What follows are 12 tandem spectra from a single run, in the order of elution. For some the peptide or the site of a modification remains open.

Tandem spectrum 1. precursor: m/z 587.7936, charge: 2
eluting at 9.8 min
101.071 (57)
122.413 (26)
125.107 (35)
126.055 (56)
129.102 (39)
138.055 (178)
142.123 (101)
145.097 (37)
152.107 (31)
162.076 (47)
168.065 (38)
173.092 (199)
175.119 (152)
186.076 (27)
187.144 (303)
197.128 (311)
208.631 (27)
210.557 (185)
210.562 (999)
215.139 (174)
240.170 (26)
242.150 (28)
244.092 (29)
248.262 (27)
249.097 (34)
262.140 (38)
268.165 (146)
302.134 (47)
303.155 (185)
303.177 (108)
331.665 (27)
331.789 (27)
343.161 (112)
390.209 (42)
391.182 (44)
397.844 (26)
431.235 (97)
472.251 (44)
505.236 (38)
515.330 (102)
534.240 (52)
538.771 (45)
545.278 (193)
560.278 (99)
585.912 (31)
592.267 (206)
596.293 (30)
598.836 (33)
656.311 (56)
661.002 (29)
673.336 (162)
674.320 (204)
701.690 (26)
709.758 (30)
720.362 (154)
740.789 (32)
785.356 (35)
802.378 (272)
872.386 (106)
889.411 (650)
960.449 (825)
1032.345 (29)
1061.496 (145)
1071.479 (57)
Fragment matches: y1 = 175.119 | y2 = 303.177 | y3 = 431.235 | y4 = 545.278 | y5 = 674.320 | y6 = 802.378 | y7 = 889.411 | y8 = 960.449 | y9 = 1061.496 | b2 = 215.139 | y6-17 = 785.356 | y7-17 = 872.386 | b2-18 = 197.128 | b3-18 = 268.165 | a2 = 187.144 | int. TA-28 = 145.097 | int. TA = 173.092 | int. Q[Deamidated]N = 244.092 | imm(Q) = 101.071
Suggested sequence: LTASQQ[Deamidated]NQQR
Confidence: 55%
Runners-up: LTASQ[Deamidated]QNQQR (40%)
Species: Gallus gallus
Measured neutral mass: 1173.573 Da

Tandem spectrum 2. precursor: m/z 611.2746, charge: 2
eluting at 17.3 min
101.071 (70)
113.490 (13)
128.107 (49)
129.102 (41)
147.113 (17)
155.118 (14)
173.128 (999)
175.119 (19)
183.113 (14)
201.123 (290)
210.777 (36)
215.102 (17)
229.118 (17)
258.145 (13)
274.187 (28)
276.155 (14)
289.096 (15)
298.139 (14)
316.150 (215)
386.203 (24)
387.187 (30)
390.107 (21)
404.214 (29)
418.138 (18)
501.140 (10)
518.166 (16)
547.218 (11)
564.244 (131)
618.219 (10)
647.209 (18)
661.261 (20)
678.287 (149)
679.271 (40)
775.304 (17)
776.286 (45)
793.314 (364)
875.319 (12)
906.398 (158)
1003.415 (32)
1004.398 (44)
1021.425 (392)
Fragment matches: y1 = 147.113 | y2 = 276.155 | y3 = 404.214 | y4 = 564.244 | y5 = 678.287 | y6 = 793.314 | y7 = 906.398 | y8 = 1021.425 | b2 = 201.123 | b3 = 316.150 | y1-18 = 129.102 | y2-18 = 258.145 | y3-18 = 386.203 | y3-17 = 387.187 | y4-17 = 547.218 | y5-17 = 661.261 | y6-18 = 775.304 | y6-17 = 776.286 | y8-18 = 1003.415 | y8-17 = 1004.398 | b2-18 = 183.113 | b3-18 = 298.139 | a2 = 173.128 | int. VD = 215.102 | int. DL = 229.118 | int. C[Carbamidomethyl]Q = 289.096 | int. N[Deamidated]NC[Carbamidomethyl] = 390.107 | int. C[Carbamidomethyl]QE = 418.138 | int. N[Deamidated]NC[Carbamidomethyl]Q = 518.166 | imm(Q) = 101.071
Suggested sequence: TVDLN[Deamidated]NC[Carbamidomethyl]QEK
Confidence: 75%
Runners-up: TVDLNN[Deamidated]C[Carbamidomethyl]QEK (20%)
Measured neutral mass: 1220.535 Da

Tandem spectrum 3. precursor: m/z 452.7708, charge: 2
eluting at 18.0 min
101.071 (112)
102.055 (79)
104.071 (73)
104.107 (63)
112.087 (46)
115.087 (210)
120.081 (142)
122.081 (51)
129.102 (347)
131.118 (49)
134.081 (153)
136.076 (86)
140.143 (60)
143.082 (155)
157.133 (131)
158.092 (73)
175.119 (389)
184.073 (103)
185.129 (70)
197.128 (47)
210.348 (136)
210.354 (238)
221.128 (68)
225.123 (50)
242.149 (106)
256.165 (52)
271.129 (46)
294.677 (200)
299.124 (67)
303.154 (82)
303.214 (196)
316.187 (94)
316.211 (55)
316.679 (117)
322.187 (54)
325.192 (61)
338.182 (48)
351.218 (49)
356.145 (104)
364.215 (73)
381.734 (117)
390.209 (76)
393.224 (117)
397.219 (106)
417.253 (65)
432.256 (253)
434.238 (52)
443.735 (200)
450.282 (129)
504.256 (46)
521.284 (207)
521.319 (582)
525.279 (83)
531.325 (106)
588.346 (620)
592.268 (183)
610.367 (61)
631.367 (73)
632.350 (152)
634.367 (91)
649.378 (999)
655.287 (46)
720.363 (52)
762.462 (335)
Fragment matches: none made
Suggested sequence: unknown
Measured neutral mass: 903.527 Da

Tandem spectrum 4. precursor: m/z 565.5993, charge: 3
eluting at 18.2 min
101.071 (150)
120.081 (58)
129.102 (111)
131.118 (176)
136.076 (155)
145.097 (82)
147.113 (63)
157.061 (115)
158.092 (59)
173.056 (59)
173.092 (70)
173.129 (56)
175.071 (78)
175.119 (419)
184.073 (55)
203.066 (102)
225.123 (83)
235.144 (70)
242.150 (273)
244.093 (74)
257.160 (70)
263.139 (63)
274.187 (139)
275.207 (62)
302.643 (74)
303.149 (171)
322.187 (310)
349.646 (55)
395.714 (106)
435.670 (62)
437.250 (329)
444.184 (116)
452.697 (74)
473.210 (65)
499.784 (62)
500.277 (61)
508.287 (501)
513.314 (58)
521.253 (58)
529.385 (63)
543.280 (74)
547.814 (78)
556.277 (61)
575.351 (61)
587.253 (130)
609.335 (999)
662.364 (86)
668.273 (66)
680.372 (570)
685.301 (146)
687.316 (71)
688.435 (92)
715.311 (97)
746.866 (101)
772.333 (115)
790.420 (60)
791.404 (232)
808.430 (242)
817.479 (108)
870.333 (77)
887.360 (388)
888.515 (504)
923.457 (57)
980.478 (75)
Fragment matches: y1 = 175.119 | y2 = 274.187 | y3 = 437.250 | y4 = 508.287 | y5 = 609.335 | y6 = 680.372 | y7 = 808.430 | y8 = 923.457 | y9 = 980.478 | y13^2 = 746.866 | b2 = 203.066 | b4 = 473.210 | b5 = 587.253 | b6 = 715.311 | b7 = 772.333 | b8 = 887.360 | b8^2 = 444.184 | y1-17 = 158.092 | y2-17 = 257.160 | y6-18 = 662.364 | y7-18 = 790.420 | y7-17 = 791.404 | y7-18^2 = 395.714 | b6-17^2 = 349.646 | b8-17 = 870.333 | b8-17^2 = 435.670 | a2 = 175.071 | a6 = 687.316 | int. AT-28 = 145.097 | int. GD = 173.056 | int. AT = 173.092 | int. YV-28 = 235.144 | int. DQ = 244.093 | int. YV = 263.139 | imm(Q) = 101.071 | imm(Y) = 136.076
Suggested sequence: SDNRNQGDQATAYVR
Confidence: 75%
Runners-up: something unlisted (25%)
Measured neutral mass: 1693.776 Da

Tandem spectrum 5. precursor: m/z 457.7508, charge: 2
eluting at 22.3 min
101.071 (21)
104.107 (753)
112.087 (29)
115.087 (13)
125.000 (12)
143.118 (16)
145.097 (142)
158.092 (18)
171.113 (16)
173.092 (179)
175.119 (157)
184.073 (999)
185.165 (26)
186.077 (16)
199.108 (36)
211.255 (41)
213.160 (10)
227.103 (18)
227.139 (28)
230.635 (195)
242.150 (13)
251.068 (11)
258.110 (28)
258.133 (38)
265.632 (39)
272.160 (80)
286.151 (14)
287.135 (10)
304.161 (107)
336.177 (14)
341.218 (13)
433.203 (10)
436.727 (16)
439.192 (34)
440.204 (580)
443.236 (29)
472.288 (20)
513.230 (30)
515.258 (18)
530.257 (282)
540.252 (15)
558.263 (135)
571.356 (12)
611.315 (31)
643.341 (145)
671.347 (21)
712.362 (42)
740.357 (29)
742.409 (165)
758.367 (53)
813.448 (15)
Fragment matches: y1 = 175.119 | y2 = 304.161 | y3 = 433.203 | y4 = 530.257 | y4^2 = 265.632 | y5 = 643.341 | y6 = 742.409 | y7 = 813.448 | b2 = 173.092 | b3 = 272.160 | y1-17 = 158.092 | y2-18 = 286.151 | y2-17 = 287.135 | y4-17 = 513.230 | a2 = 145.097 | imm(R-17) = 112.087
Suggested sequence: TAVLPEER
Confidence: 98%
Elemental formula: C39H67N11O14
Monoisotopic mass: 913.4869 Da
Precursor mass error: +0.2 ppm
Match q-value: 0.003
Measured neutral mass: 913.487 Da

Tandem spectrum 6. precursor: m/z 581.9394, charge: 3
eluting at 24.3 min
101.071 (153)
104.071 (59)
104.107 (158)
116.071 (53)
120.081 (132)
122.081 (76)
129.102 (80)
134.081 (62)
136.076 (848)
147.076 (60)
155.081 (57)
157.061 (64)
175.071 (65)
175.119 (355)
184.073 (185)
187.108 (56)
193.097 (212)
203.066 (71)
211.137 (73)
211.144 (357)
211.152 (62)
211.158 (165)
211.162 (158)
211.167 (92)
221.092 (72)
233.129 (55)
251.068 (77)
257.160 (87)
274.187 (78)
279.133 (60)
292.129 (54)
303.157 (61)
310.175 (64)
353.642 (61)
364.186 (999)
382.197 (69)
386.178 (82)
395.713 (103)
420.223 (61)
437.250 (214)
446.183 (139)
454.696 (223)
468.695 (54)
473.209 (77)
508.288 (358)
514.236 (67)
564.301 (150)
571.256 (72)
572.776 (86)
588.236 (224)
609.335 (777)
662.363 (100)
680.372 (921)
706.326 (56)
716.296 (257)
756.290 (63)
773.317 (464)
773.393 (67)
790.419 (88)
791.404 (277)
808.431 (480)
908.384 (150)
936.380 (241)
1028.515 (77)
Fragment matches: y1 = 175.119 | y2 = 274.187 | y3 = 437.250 | y4 = 508.288 | y5 = 609.335 | y6 = 680.372 | y7 = 808.431 | y9 = 1028.515 | b2 = 203.066 | b4 = 473.209 | b5 = 588.236 | b6 = 716.296 | b7 = 773.317 | b8 = 936.380 | b8^2 = 468.695 | y2-17 = 257.160 | y3-17 = 420.223 | y6-18 = 662.363 | y7-18 = 790.419 | y7-17 = 791.404 | y7-18^2 = 395.713 | b7-17 = 756.290 | a2 = 175.071 | a8 = 908.384 | int. GY-28 = 193.097 | int. GY = 221.092 | int. YQ = 292.129 | int. DNR = 386.178 | int. NRN[Deamidated]Q = 514.236 | imm(Q) = 101.071 | imm(Y) = 136.076
Suggested sequence: SDNRN[Deamidated]QGYQATAYVR
Confidence: 90%
Runners-up: SDN[Deamidated]RNQGYQATAYVR (5%)
Elemental formula: C72H110N24O27
Monoisotopic mass: 1742.7972 Da
Precursor mass error: -0.5 ppm
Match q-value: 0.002
Species: Gallus gallus
Measured neutral mass: 1742.796 Da

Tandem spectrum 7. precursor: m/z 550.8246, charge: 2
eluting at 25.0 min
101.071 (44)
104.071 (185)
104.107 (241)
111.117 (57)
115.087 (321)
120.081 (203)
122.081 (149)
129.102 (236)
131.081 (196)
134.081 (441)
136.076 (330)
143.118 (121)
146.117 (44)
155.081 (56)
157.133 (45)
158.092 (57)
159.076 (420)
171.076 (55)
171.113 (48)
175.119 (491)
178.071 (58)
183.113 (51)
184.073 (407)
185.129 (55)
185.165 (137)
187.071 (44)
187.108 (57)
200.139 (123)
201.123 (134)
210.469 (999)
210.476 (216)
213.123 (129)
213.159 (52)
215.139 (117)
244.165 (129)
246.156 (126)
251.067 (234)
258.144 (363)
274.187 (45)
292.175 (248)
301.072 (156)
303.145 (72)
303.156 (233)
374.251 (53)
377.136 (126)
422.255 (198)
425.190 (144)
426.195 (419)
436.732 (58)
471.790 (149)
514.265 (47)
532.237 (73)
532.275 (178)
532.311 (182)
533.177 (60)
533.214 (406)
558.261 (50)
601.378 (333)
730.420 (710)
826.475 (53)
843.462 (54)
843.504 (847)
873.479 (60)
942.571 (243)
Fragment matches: y1 = 175.119 | y2 = 246.156 | y3 = 374.251 | y5 = 601.378 | y6 = 730.420 | y7 = 843.504 | y7^2 = 422.255 | y8 = 942.571 | y8^2 = 471.790 | b2 = 159.076 | b3 = 258.144 | y1-17 = 158.092 | y7-17 = 826.475 | a2 = 131.081
Suggested sequence: SAVLENLKAR
Confidence: 99%
Elemental formula: C47H85N15O15
Monoisotopic mass: 1099.6350 Da
Precursor mass error: -0.3 ppm
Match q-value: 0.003
Species: Gallus gallus
Measured neutral mass: 1099.635 Da

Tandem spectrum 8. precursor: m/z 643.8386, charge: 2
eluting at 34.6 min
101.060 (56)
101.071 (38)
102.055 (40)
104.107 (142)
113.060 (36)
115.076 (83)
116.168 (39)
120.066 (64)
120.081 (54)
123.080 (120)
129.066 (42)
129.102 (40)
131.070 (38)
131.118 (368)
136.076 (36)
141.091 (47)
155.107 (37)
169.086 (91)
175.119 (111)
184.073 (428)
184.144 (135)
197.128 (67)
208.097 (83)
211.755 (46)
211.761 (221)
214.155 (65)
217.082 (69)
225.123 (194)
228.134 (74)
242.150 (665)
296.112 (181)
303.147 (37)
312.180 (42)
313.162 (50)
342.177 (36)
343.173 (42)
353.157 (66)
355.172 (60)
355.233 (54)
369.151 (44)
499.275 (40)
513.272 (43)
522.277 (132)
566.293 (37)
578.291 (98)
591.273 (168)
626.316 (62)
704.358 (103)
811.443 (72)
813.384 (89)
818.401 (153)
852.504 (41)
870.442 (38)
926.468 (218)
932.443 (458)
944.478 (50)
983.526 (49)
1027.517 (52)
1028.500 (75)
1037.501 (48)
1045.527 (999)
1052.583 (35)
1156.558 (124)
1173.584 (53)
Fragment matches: y1 = 120.066 | y5 = 591.273 | y6 = 704.358 | y7 = 818.401 | y8 = 932.443 | y9 = 1045.527 | y10 = 1173.584 | b2 = 242.150 | b3 = 355.233 | b7 = 852.504 | b9 = 1052.583 | y1-18 = 102.055 | y2-18 = 217.082 | y9-18 = 1027.517 | y9-17 = 1028.500 | y10-17 = 1156.558 | y10-18^2 = 578.291 | b2-17 = 225.123 | b5-17 = 566.293 | a2 = 214.155 | int. LN = 228.134 | int. LNN = 342.177 | imm(Q) = 101.071
Suggested sequence: LQLNNLRAEDT
Confidence: 99%
Elemental formula: C53H91N17O20
Monoisotopic mass: 1285.6626 Da
Precursor mass error: +0.0 ppm
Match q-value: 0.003
Measured neutral mass: 1285.663 Da

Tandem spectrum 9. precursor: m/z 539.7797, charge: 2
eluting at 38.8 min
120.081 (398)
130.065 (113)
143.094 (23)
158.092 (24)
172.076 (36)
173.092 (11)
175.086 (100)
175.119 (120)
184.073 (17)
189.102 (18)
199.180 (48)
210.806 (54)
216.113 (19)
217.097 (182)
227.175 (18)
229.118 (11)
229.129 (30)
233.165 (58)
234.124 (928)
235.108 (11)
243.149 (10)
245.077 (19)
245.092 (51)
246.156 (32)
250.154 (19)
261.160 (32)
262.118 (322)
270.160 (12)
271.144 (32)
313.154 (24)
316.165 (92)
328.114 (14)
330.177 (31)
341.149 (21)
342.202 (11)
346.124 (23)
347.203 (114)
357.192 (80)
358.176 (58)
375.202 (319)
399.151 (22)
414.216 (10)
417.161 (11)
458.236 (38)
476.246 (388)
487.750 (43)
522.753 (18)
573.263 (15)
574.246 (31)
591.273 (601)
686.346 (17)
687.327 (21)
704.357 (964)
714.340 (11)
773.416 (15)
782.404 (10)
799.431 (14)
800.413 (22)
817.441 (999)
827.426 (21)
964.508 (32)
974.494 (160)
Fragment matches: y1 = 175.119 | y2 = 246.156 | y3 = 347.203 | y4 = 476.246 | y5 = 591.273 | y6 = 704.357 | y7 = 817.441 | y8 = 964.508 | b2 = 262.118 | b3 = 375.202 | y1-17 = 158.092 | y2-17 = 229.129 | y3-17 = 330.177 | y4-18 = 458.236 | y5-18 = 573.263 | y5-17 = 574.246 | y6-18 = 686.346 | y6-17 = 687.327 | y7-18 = 799.431 | y7-17 = 800.413 | b2-17 = 245.092 | b3-18 = 357.192 | b3-17 = 358.176 | b6-18 = 714.340 | a2 = 234.124 | int. TA = 173.092 | int. LI-28 = 199.180 | int. LI = 227.175 | int. IN[Deamidated] = 229.118 | int. FL-28 = 233.165 | int. N[Deamidated]E = 245.077 | int. FL = 261.160 | int. N[Deamidated]ET-18 = 328.114 | int. LIN[Deamidated] = 342.202 | int. N[Deamidated]ET = 346.124 | int. N[Deamidated]ETA = 417.161 | imm(F) = 120.081
Suggested sequence: NFLIN[Deamidated]ETAR
Confidence: 99%
Elemental formula: C47H75N13O16
Monoisotopic mass: 1077.5455 Da
Precursor mass error: -0.6 ppm
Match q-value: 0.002
Measured neutral mass: 1077.545 Da

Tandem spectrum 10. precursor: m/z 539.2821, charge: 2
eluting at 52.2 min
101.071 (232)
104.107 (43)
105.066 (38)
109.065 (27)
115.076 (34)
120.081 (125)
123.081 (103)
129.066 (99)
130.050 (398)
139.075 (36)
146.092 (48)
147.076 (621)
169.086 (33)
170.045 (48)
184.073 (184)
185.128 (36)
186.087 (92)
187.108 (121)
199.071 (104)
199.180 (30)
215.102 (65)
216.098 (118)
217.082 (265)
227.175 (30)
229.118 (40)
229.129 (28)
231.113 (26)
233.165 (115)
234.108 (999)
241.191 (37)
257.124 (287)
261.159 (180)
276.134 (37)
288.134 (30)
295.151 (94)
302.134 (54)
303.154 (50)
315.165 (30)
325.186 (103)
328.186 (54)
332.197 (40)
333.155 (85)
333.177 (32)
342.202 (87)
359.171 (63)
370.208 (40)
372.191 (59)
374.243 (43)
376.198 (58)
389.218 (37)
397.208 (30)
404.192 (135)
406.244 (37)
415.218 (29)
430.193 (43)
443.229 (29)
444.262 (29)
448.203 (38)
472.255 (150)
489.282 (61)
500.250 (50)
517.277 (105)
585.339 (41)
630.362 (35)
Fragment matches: y1 = 147.076 | y2 = 234.108 | y3 = 333.177 | y4 = 448.203 | b2 = 129.066 | b3 = 257.124 | b4 = 404.192 | b5 = 517.277 | b6 = 630.362 | y1-17 = 130.050 | y2-18 = 216.098 | y2-17 = 217.082 | y3-18 = 315.165 | y4-18 = 430.193 | b5-17 = 500.250 | a2 = 101.071 | a3 = 229.129 | a4 = 376.198 | a5 = 489.282 | int. GQ = 186.087 | int. VS = 187.108 | int. LL-28 = 199.180 | int. DV = 215.102 | int. LL = 227.175 | int. LD = 229.118 | int. FL-28 = 233.165 | int. FL = 261.159 | int. QF = 276.134 | int. DVS = 302.134 | int. LDV = 328.186 | int. GQF = 333.155 | int. LLD = 342.202 | int. FLL = 374.243 | int. QFL = 389.218 | int. LDVS = 415.218 | imm(F) = 120.081
Suggested sequence: AGQFLLDVSQ
Confidence: 99%
Elemental formula: C48H76N12O16
Monoisotopic mass: 1076.5502 Da
Precursor mass error: -0.5 ppm
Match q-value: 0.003
Measured neutral mass: 1076.550 Da

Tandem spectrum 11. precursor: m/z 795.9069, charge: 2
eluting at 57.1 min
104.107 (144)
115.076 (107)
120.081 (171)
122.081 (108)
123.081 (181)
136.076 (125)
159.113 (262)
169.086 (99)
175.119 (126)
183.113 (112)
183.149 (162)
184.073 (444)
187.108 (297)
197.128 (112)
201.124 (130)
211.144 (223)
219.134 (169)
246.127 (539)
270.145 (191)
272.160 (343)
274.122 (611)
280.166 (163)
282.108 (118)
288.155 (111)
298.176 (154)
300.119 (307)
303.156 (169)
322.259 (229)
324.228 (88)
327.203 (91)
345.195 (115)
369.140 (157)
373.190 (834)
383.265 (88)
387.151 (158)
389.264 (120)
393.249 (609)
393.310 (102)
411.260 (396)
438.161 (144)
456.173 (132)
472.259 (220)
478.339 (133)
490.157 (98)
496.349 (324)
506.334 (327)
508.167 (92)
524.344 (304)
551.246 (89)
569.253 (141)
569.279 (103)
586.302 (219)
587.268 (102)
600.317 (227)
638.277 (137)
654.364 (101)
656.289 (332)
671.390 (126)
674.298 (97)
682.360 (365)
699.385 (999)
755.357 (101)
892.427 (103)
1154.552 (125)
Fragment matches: y2 = 219.134 | y9 = 892.427 | b2 = 274.122 | b3 = 373.190 | b4 = 472.259 | b5 = 586.302 | b6 = 699.385 | y2-18 = 201.124 | y3-18 = 288.155 | b5-17 = 569.279 | b6-17 = 682.360 | b11-18 = 1154.552 | a2 = 246.127 | a3 = 345.195 | a6 = 671.390 | int. LPS-18 = 280.166 | int. PSD-18 = 282.108 | int. LPS = 298.176 | int. PSD = 300.119 | int. VNL = 327.203 | int. PSDS = 387.151 | int. PSDSSL = 587.268
Suggested sequence: C[Carbamidomethyl]LVVNLPSDSSLSVT
Confidence: 90%
Elemental formula: C67H115N17O25S
Monoisotopic mass: 1589.7971 Da
Precursor mass error: +1.4 ppm
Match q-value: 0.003
Measured neutral mass: 1589.799 Da

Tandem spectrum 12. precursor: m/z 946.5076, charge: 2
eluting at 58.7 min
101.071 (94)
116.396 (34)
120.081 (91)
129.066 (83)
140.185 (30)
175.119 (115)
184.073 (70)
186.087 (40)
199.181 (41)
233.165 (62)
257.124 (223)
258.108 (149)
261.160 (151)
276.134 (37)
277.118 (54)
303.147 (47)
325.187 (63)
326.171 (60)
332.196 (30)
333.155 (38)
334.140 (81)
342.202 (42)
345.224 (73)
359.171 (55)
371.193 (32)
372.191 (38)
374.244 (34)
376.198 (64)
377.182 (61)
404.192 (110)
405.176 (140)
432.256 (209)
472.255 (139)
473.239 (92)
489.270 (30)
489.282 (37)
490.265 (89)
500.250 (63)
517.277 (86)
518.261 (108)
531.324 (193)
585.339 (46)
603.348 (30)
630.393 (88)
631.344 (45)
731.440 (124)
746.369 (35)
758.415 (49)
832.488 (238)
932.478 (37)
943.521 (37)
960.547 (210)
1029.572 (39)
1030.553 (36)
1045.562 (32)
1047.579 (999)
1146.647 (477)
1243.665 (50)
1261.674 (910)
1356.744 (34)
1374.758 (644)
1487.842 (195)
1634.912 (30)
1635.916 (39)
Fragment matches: y1 = 175.119 | y3 = 345.224 | y4 = 432.256 | y5 = 531.324 | y6 = 630.393 | y7 = 731.440 | y8 = 832.488 | y9 = 960.547 | y10 = 1047.579 | y11 = 1146.647 | y12 = 1261.674 | y13 = 1374.758 | y14 = 1487.842 | y15 = 1634.912 | b2 = 129.066 | b3 = 258.108 | b4 = 405.176 | b5 = 518.261 | b6 = 631.344 | b7 = 746.369 | b9 = 932.478 | y9-17 = 943.521 | y10-18 = 1029.572 | y10-17 = 1030.553 | y12-18 = 1243.665 | y13-18 = 1356.744 | b5-18 = 500.250 | a2 = 101.071 | a4 = 377.182 | a5 = 490.265 | a6 = 603.348 | int. FL-28 = 233.165 | int. FL = 261.160 | int. Q[Deamidated]F = 277.118 | int. GQ[Deamidated]F = 334.140 | int. LLD = 342.202 | int. FLL = 374.244 | int. FLLD = 489.270 | imm(F) = 120.081 | y15+i = 1635.916
Suggested sequence: AGQ[Deamidated]FLLDVSQTTVVSGIR
Confidence: 98%
Elemental formula: C83H138N22O28
Monoisotopic mass: 1891.0051 Da
Precursor mass error: -2.3 ppm
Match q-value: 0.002
Measured neutral mass: 1891.001 Da

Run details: Extraction in GuHCl/TCEP/CAA/Tris buffer at 80 °C, LysC and trypsin digestion, C18 stage-tip cleanup; nanoLC-MS/MS on Orbitrap (Q Exactive HF/HF-X), data-dependent top-10 HCD, positive mode. Sample conditions: material: paint reconstruction (mock-up). Protease: trypsin. Fragmentation mode: HCD.